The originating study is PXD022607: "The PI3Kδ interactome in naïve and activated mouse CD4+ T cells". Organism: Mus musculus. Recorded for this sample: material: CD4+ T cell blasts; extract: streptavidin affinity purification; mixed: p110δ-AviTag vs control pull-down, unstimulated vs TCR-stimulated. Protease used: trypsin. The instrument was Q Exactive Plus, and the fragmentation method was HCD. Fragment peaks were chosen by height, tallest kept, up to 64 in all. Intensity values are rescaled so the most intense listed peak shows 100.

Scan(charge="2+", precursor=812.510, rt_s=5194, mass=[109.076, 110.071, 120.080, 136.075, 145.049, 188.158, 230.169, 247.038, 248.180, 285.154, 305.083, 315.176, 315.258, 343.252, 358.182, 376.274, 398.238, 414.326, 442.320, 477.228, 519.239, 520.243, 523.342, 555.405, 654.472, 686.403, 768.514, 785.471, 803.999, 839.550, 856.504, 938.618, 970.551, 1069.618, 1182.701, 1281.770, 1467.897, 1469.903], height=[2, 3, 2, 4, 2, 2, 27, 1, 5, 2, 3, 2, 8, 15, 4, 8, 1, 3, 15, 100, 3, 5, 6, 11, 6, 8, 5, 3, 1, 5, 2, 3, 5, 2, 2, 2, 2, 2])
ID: [+229.1629]-LVLVNAVYFK[+229.1629]
Conf.: 0.99
Modifications: a TMT 6/10/11-plex tag on the N-terminus and a TMT 6/10/11-plex tag on K10
Calculated mass: 1623.0165 Da
Intensity explained: 52%
Cleavages seen: 9 of 9
Measured neutral mass: 1623.005 Da
Fragment annotation:
imm(F): 120.080
imm(Y): 136.075
whole tag: 230.169
int VNA: 285.154
a1+: 315.258
b1+: 343.252
y1+: 376.274
int LVNA: 398.238
a2+: 414.326
b2+: 442.320
y2+: 523.342
b3+: 555.405
b4+: 654.472
y3+: 686.403
b5+: 768.514
y4+: 785.471
precursor-NH3++: 803.999
b6+: 839.550
y5+: 856.504
b7+: 938.618
y6+: 970.551
y7+: 1069.618
y8+: 1182.701
y9+: 1281.770